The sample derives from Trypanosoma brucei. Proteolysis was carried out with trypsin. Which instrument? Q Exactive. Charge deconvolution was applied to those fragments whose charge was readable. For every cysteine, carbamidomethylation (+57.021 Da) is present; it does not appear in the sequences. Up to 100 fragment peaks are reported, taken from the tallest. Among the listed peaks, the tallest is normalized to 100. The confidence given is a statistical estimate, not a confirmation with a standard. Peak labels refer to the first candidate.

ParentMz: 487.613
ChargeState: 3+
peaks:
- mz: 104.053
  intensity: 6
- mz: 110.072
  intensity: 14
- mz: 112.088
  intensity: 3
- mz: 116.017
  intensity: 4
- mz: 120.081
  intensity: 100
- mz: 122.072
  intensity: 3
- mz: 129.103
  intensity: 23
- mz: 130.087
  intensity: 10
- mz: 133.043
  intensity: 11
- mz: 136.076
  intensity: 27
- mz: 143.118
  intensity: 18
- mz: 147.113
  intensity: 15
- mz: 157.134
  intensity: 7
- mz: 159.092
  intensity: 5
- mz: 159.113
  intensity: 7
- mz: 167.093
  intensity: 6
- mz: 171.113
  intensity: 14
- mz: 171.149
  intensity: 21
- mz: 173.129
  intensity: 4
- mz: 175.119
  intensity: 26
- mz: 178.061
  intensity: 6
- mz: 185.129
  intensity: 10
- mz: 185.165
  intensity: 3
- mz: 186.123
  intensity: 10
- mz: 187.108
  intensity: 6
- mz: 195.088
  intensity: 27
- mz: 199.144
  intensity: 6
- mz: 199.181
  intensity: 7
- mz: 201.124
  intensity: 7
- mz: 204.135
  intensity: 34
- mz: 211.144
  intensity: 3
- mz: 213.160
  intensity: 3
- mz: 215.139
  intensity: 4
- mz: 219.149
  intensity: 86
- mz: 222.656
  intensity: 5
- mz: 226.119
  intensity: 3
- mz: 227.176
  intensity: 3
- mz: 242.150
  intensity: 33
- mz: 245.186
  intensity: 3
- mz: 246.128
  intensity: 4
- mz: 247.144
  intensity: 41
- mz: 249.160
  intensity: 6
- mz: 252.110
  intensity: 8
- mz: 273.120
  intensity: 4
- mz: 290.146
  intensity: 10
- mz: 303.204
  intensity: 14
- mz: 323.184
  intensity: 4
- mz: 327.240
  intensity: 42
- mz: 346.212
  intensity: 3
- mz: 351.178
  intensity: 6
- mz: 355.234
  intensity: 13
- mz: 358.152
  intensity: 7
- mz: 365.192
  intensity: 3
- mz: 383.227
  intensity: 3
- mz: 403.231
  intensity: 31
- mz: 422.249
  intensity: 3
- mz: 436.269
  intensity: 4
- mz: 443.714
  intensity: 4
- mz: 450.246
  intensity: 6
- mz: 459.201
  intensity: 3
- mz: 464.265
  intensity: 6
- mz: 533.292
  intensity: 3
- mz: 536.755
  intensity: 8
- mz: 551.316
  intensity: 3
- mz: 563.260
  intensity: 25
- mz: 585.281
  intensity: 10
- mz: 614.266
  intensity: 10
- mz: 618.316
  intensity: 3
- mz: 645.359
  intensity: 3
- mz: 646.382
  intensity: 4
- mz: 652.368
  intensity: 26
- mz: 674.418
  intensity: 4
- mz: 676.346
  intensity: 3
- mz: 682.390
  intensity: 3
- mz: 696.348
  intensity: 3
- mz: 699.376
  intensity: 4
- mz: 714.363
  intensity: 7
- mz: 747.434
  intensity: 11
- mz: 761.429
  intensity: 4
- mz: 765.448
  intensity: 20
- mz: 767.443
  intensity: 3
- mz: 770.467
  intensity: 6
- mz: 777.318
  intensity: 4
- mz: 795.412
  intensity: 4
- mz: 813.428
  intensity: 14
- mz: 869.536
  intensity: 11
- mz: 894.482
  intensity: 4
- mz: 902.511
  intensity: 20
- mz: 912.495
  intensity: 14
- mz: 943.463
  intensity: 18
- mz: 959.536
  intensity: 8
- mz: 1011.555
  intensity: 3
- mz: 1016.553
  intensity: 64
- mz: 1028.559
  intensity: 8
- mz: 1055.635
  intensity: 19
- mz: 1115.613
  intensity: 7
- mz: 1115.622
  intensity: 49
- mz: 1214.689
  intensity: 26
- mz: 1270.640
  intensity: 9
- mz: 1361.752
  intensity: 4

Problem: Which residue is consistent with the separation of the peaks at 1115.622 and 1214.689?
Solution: The gap equals 99.067 and corresponds to valine (V), which has a residue mass of 99.068.

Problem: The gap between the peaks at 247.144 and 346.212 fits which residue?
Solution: Taking the difference yields 99.068, in agreement with valine (V), residue mass 99.068.

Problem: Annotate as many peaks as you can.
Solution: 147.113 y1 +K; 204.135 y2 +G; 303.204 y3 +V; 551.316 y5 +TF; 652.368 y6 +T; 765.448 y7 +I; 383.227 y7++; 902.511 y8 +H; 959.536 y9 +G; 1016.553 y10 +G; 1115.622 y11 +V; 1214.689 y12 +V; 1361.752 y13 +F; 247.144 b2 +VF; 346.212 b3 +V; 1011.555 b10; 129.103 y1-H2O; 130.087 y1-NH3; 186.123 y2-H2O; 187.108 y2-NH3; 747.434 y7-H2O; 219.149 a2; 167.093 internal GH-CO; 171.149 internal VV-CO; 195.088 internal GH; 199.144 internal VV; 215.139 internal IT; 252.110 internal GGH; 351.178 internal VGGH; 365.192 internal GGHI; 110.072 imm(H); 120.081 imm(F)

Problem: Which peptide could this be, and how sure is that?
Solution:
1. VFVVGGHITTFVGK (99%)

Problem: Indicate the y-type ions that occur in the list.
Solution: y1, y2, y3, y5, y6, y7, y8, y9, y10, y11, y12 and y13.

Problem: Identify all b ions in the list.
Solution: b2, b3 and b10.

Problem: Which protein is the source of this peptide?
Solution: propanoyl-CoA C-acyltransferase (Tb08.26A17.500, Q57XD5), residues 14 to 27.

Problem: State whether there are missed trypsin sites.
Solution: Missed sites: 0.